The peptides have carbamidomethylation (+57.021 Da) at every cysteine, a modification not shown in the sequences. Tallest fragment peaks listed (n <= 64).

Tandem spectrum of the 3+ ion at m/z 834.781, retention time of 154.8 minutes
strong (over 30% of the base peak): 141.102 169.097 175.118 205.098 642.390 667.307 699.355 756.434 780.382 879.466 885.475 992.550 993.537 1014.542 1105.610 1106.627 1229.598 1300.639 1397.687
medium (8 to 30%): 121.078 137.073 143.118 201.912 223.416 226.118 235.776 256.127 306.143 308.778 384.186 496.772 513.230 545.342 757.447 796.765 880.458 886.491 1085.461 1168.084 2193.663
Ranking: {"SEVHDVLVLLPASQEENPSLAVR": "99%"}
Modified residues: none; Theoretical neutral mass: 2501.3126 Da; Bonds covered: 12 of 22; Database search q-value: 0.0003; Protein match: Choline transporter-like protein (LOC112292573, A9TQR9); Order not fixed by the main ion series: S1-V6, S13-E15, S19-V22
Ions assigned: b(8) (879.466); b(9) (992.550); y(13)²⁺ (699.355); b(7) (780.382); b(10) (1105.610); y(8) (885.475); y(13) (1397.687); y(6) (642.390); y(11) (1229.598); y(7) (756.434); y(1) (175.118); y(12) (1300.639); b(6) (667.307); internal-PA (169.097); internal-PA-CO (141.102); b(9)²⁺ (496.772); internal-PASQE (513.230); internal-PASQ (384.186); y(5) (545.342); internal-PAS (256.127)

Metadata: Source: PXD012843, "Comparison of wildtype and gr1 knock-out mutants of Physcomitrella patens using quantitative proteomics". Taxon: Physcomitrium patens. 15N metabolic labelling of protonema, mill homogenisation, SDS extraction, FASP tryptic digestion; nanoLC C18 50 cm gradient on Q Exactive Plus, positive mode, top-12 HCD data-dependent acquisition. Conditions of this sample: material: protonema; treatment: high light; time: 1 h; mixed genotypes: wild type background (plastid roGFP2 sensor line) and gr1 knockout. The protein sample was treated with trypsin for digestion. The technique used to fragment the peptides was HCD.